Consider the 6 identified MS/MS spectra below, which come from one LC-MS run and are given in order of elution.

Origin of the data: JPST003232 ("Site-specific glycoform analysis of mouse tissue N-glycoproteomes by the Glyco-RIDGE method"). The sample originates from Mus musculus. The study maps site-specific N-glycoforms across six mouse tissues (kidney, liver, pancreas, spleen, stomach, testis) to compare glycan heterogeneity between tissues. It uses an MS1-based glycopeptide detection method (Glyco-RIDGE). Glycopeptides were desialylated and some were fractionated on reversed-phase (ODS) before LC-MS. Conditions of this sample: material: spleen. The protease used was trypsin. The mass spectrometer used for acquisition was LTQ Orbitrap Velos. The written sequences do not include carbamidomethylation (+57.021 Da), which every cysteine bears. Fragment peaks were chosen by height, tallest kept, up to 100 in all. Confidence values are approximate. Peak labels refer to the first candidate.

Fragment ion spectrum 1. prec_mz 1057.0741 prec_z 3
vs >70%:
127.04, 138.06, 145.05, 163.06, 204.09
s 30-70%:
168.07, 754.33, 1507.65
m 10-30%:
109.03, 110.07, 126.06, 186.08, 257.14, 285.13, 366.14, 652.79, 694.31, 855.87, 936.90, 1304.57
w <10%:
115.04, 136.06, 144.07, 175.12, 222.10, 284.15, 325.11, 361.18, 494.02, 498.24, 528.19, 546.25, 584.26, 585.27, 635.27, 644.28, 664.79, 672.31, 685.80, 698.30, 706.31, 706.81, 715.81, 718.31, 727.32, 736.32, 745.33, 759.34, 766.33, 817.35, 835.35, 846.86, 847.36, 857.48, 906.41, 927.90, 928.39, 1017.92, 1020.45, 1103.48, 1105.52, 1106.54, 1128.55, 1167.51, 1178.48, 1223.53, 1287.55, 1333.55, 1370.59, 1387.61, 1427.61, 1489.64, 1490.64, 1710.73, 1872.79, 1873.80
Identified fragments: 175.12 = y1+ +R, 361.18 = y3+ +GE, 498.24 = y4+ +H, 585.27 = y5+ +S, 672.31 = y6+ +S, 759.34 = y7+ +S, 906.41 = y8+ +F, 1020.45 = y9+ +N, 1167.51 = y10+ +F, 584.26 = y10++, 285.13 = b2+ +HF, 546.25 = b4+ +NF, 257.14 = a2+, 138.06 = HexNAc fragment oxonium, 144.07 = HexNAc fragment oxonium, 168.07 = HexNAc-2H2O oxonium, 186.08 = HexNAc-H2O oxonium, 204.09 = HexNAc oxonium, 366.14 = HexHexNAc oxonium, 528.19 = Hex2HexNAc oxonium, 652.79 = Y0++, 754.33 = Y1++, 855.87 = Y2++, 936.90 = Y3++, 1017.92 = Y4++, 1304.57 = Y0+, 1507.65 = Y1+, 1710.73 = Y2+, 1872.79 = Y3+, 110.07 = immonium H, 1873.80 = Y3+ isotope
Proposed peptides: {"HFN[Glycan:HexNAc2Hex9]FSSSHGER": "90%"}

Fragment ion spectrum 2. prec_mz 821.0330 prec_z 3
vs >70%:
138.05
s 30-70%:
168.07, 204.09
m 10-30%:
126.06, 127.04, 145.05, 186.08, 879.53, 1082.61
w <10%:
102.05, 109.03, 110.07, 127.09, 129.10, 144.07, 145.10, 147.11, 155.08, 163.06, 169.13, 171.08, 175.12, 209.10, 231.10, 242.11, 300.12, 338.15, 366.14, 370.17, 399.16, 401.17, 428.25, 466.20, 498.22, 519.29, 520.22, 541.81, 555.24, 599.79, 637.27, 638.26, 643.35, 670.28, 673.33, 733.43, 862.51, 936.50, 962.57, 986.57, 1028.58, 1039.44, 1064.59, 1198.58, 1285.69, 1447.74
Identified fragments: 147.11 = y1+ +K, 519.29 = b4+, 733.43 = b6+ +TL, 129.10 = y1-H2O+, 138.05 = HexNAc fragment oxonium, 144.07 = HexNAc fragment oxonium, 168.07 = HexNAc-2H2O oxonium, 186.08 = HexNAc-H2O oxonium, 204.09 = HexNAc oxonium, 366.14 = HexHexNAc oxonium, 541.81 = Y1++, 643.35 = Y2++, 879.53 = Y0+, 1082.61 = Y1+, 1285.69 = Y2+, 1447.74 = Y3+
Proposed peptides: {"KLN[Glycan:HexNAc3Hex6]YTLK": "90%"}

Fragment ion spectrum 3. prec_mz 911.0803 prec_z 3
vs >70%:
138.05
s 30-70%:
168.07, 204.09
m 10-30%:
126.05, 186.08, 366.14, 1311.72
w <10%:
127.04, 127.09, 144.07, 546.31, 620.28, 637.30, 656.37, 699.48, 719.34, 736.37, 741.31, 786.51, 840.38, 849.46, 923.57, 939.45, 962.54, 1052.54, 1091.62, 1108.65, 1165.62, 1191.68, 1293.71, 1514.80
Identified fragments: 699.48 = y7+, 786.51 = y8+ +S, 923.57 = y9+ +H, 637.30 = b7+, 736.37 = b8+ +V, 849.46 = b9+ +L, 962.54 = b10+ +L, 620.28 = b7-NH3+, 719.34 = b8-NH3+, 138.05 = HexNAc fragment oxonium, 144.07 = HexNAc fragment oxonium, 168.07 = HexNAc-2H2O oxonium, 186.08 = HexNAc-H2O oxonium, 204.09 = HexNAc oxonium, 366.14 = HexHexNAc oxonium, 656.37 = Y1++, 1108.65 = Y0+, 1311.72 = Y1+, 1514.80 = Y2+
Proposed peptides: {"AN[Glycan:HexNAc4Hex5]HSGAVVLLK": "90%"}

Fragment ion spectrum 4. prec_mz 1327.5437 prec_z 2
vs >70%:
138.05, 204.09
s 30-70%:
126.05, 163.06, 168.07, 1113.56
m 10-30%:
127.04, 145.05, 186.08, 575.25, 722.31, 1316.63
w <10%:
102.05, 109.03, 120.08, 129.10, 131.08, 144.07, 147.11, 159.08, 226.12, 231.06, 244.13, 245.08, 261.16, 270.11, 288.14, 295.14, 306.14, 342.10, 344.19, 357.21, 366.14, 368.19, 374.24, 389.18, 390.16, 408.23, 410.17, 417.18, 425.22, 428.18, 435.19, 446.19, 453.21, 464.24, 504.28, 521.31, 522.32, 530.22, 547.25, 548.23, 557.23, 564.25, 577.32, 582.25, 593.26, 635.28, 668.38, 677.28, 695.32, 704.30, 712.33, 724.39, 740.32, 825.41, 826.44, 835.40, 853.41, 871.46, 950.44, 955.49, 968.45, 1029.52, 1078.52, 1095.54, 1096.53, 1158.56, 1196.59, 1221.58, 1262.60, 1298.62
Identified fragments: 147.11 = y1+ +K, 261.16 = y2+ +N, 374.24 = y3+ +I, 521.31 = y4+ +F, 668.38 = y5+ +F, 826.44 = y7+ +GT, 955.49 = y8+ +E, 159.08 = b2+ +SA, 446.19 = b5+ +EGT, 593.26 = b6+ +F, 740.32 = b7+ +F, 853.41 = b8+ +I, 129.10 = y1-H2O+, 244.13 = y2-NH3+, 357.21 = y3-NH3+, 504.28 = y4-NH3+, 270.11 = b3-H2O+, 428.18 = b5-H2O+, 575.25 = b6-H2O+, 722.31 = b7-H2O+, 835.40 = b8-H2O+, 131.08 = a2+, 712.33 = a7+, 825.41 = a8+, 138.05 = HexNAc fragment oxonium, 144.07 = HexNAc fragment oxonium, 168.07 = HexNAc-2H2O oxonium, 186.08 = HexNAc-H2O oxonium, 204.09 = HexNAc oxonium, 366.14 = HexHexNAc oxonium, 1113.56 = Y0+, 1316.63 = Y1+, 295.14 = internal-FF, 306.14 = internal-GTF, 408.23 = internal-FFI, 435.19 = internal-EGTF, 453.21 = internal-GTFF, 102.05 = immonium E, 120.08 = immonium F
Proposed peptides: {"SAEGTFFIN[Glycan:HexNAc2Hex7]K": "90%"}

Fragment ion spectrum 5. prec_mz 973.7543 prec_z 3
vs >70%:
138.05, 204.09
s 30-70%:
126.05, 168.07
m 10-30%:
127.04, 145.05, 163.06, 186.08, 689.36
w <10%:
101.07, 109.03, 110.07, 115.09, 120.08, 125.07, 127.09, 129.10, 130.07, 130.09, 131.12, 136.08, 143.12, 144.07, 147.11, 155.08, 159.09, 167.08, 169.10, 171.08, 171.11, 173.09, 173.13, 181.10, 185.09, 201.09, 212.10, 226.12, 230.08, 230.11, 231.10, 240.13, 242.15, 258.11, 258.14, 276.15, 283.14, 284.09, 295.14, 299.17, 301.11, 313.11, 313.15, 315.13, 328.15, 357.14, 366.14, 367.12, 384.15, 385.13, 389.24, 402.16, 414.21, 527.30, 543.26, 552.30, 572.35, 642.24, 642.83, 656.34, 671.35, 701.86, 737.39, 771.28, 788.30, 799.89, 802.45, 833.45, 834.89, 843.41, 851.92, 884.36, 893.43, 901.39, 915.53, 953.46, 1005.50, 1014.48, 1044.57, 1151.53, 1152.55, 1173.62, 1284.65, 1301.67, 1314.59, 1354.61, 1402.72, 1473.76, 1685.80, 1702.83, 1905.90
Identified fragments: 147.11 = y1+ +K, 276.15 = y2+ +E, 389.24 = y3+ +L, 552.30 = y4+ +Y, 689.36 = y5+ +H, 802.45 = y6+ +L, 915.53 = y7+ +I, 1044.57 = y8+ +E, 1173.62 = y9+ +E, 1301.67 = y10+ +Q, 1402.72 = y11+ +T, 701.86 = y11++, 1473.76 = y12+ +A, 737.39 = y12++, 230.08 = b2+ +DN, 301.11 = b3+ +A, 402.16 = b4+ +T, 788.30 = b7+ +QEE, 901.39 = b8+ +I, 1014.48 = b9+ +L, 1151.53 = b10+ +H, 1314.59 = b11+ +Y, 129.10 = y1-H2O+, 130.09 = y1-NH3+, 258.14 = y2-H2O+, 671.35 = y5-H2O+, 1284.65 = y10-NH3+, 642.83 = y10-NH3++, 284.09 = b3-NH3+, 384.15 = b4-H2O+, 385.13 = b4-NH3+, 642.24 = b6-NH3+, 771.28 = b7-NH3+, 884.36 = b8-NH3+, 138.05 = HexNAc fragment oxonium, 144.07 = HexNAc fragment oxonium, 168.07 = HexNAc-2H2O oxonium, 186.08 = HexNAc-H2O oxonium, 204.09 = HexNAc oxonium, 366.14 = HexHexNAc oxonium, 851.92 = Y0++, 953.46 = Y1++, 1702.83 = Y0+, 1905.90 = Y1+, 155.08 = internal-AT-H2O, 173.09 = internal-AT, 212.10 = internal-TQ-H2O, 230.11 = internal-TQ, 258.11 = internal-QE, 414.21 = internal-LHY, 527.30 = internal-ILHY, 543.26 = internal-HYLE, 101.07 = immonium Q, 110.07 = immonium H, 136.08 = immonium Y
Proposed peptides: {"DN[Glycan:HexNAc2Hex5]ATQEEILHYLEK": "90%"}

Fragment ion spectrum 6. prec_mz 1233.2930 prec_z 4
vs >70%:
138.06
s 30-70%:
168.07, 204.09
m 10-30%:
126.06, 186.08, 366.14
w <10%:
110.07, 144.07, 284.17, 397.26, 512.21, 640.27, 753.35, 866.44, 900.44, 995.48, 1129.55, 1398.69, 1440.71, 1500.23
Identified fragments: 284.17 = y2+ +HK, 397.26 = y3+ +I, 900.44 = y8+, 1129.55 = y10+ +TQ, 512.21 = b5+, 640.27 = b6+ +Q, 753.35 = b7+ +I, 866.44 = b8+ +L, 995.48 = b9+ +E, 1440.71 = b13+, 138.06 = HexNAc fragment oxonium, 144.07 = HexNAc fragment oxonium, 168.07 = HexNAc-2H2O oxonium, 186.08 = HexNAc-H2O oxonium, 204.09 = HexNAc oxonium, 366.14 = HexHexNAc oxonium, 1398.69 = Y0++, 1500.23 = Y1++, 110.07 = immonium H
Proposed peptides: {"GDTHTQILEGLQFNLTQTSEADIHK carrying about 2134 Da of N-glycan of unsettled composition": "90%"}